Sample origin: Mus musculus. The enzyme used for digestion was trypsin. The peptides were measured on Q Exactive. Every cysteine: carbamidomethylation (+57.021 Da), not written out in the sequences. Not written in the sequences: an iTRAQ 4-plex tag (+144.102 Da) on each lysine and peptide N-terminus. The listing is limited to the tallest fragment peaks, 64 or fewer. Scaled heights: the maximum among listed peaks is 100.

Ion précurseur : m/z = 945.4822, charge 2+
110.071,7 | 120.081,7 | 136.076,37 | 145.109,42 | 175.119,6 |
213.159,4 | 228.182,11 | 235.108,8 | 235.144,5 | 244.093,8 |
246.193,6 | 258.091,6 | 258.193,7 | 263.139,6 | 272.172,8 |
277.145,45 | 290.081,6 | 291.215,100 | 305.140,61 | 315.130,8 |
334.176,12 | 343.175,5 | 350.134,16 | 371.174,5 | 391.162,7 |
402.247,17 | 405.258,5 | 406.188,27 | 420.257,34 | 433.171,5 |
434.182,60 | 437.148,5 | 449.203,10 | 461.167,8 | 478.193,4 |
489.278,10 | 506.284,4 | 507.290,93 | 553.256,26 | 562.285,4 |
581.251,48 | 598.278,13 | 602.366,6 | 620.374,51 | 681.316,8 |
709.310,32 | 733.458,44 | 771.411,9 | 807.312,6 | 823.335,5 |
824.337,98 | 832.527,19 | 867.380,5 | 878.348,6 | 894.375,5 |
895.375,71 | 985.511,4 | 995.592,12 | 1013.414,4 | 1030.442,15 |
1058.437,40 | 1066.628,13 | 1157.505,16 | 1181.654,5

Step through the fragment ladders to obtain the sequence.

The precursor at m/z 945.4822, charge 2+, has a neutral mass of 1888.950 Da.

The y ladder begins at 19.018 (water plus a proton) and is read from the C-terminus:
y1 291.215: +272.197 = K(+144.10)
y2 420.257: +129.042 = E
y3 507.290: +87.033 = S
y4 620.374: +113.084 = L/I
y5 733.458: +113.084 = L/I
y6 832.527: +99.069 = V
y7 995.592: +163.065 = Y
y8 1066.628: +71.036 = A
y9 1181.654: +115.026 = D
From the end of the y ladder to the whole peptide (MH+): 708.30 = a gap, not read here

b ions: N-terminus first, starting mass one proton (1.007):
b1 305.140: +304.133 = C(+57.02) with the terminal +144.10
b2 434.182: +129.042 = E
b3 581.251: +147.069 = F
b4 709.310: +128.059 = Q
b5 824.337: +115.027 = D
b6 895.375: +71.038 = A
b7 1058.437: +163.062 = Y
b8 1157.505: +99.068 = V

Assigned peptide CEFQDAYVLLSEK, theoretical mass 1888.948 Da. The mass differences alone cannot distinguish L from I.

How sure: 99%
Annotated peaks:
ion	m/z
y1 +K	291.215
y2 +E	420.257
y3 +S	507.290
y4 +L	620.374
y5 +L	733.458
y6 +V	832.527
y7 +Y	995.592
y8 +A	1066.628
y9 +D	1181.654
b1 +C	305.140
b2 +E	434.182
b3 +F	581.251
b4 +Q	709.310
b5 +D	824.337
b6 +A	895.375
b7 +Y	1058.437
b8 +V	1157.505
y2-H2O	402.247
y3-H2O	489.278
y4-H2O	602.366
b5-NH3	807.312
b6-NH3	878.348
a1	277.145
a2	406.188
a3	553.256
a4	681.316
a6	867.380
a7	1030.442
int VL	213.159
int AY	235.108
int YV-CO	235.144
int QD	244.093
int YV	263.139
int QDA	315.130
int AYV	334.176
int DAY	350.134
int FQD	391.162
int DAYV	449.203
int QDAY	478.193
imm. F	120.081
imm. Y	136.076
tag ion	145.109